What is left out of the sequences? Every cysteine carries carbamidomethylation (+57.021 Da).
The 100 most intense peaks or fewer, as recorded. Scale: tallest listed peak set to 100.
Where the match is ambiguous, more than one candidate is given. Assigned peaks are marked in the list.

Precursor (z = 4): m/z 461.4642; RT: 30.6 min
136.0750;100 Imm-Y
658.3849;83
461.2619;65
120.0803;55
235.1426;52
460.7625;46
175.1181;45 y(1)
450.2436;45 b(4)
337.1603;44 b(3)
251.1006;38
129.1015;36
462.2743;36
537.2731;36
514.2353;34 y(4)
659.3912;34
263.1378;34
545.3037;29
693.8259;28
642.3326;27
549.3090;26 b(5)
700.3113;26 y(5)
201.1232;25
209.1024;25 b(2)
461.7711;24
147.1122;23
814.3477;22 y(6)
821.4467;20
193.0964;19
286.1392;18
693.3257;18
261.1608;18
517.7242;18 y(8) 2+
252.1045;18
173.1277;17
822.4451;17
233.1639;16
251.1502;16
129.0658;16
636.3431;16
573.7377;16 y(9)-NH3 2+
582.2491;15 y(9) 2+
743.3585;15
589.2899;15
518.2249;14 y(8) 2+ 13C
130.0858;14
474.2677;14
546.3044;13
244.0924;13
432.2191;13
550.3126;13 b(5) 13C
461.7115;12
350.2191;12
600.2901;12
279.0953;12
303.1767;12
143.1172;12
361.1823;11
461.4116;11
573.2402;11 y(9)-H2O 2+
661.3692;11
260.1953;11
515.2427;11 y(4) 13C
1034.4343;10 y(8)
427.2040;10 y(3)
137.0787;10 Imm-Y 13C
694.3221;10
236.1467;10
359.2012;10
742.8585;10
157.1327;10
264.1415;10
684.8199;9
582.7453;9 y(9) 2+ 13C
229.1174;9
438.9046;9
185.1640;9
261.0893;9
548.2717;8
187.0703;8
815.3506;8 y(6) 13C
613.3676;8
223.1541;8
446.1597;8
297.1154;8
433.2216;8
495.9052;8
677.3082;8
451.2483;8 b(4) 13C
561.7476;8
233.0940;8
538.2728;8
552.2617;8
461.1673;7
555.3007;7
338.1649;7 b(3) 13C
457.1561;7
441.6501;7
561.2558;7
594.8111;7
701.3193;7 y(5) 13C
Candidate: AHQLVMEGYNWSHDR
P(correct): 99%
Theoretical neutral mass: 1841.8268 Da
Precursor mass error: +0.5 ppm
Matched intensity: 28%
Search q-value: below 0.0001
Taxon: Caenorhabditis elegans
Observed mass: 1841.828 Da
Stretches of unproven order: A1-H2, G8-Y9, H13-D14

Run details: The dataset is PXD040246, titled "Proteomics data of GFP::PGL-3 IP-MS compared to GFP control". Sample organism: Caenorhabditis elegans. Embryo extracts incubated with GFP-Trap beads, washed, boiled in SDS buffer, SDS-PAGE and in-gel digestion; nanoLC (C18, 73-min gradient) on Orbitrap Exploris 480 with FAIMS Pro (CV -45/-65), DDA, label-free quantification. Experimental condition: material: embryos; treatment: heat stress (26 °C); extract: GFP-Trap immunoprecipitation. Peptides were generated by digestion with trypsin. Acquisition details: instrument Orbitrap Exploris 480, fragmentation HCD.